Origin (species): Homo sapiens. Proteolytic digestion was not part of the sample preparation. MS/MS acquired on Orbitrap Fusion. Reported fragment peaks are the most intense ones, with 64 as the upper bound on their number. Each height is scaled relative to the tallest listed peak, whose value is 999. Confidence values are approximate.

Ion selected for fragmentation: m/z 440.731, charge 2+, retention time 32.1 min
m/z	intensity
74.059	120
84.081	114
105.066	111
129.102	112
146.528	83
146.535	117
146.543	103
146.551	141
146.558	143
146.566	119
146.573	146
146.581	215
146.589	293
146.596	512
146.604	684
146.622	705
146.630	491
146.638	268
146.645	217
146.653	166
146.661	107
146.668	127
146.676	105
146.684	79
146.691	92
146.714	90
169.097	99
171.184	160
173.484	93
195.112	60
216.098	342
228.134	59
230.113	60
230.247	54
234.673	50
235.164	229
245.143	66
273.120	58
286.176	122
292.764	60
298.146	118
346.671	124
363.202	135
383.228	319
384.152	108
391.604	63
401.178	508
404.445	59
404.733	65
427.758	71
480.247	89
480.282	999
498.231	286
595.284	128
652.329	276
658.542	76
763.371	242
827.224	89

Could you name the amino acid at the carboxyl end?
Valine [V].

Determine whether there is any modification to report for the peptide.
No, none.

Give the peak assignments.
286.18 -> y3 +PAV, 383.23 -> y4 +P, 480.28 -> y5 +P, 216.10 -> b2 +SQ, 273.12 -> b3 +G, 401.18 -> b4 +Q, 498.23 -> b5 +P, 595.28 -> b6 +P, 763.37 -> b8 +PA, 384.15 -> b4-NH3, 363.20 -> internal-PPPA

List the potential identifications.
SQGQPPPAV - near certain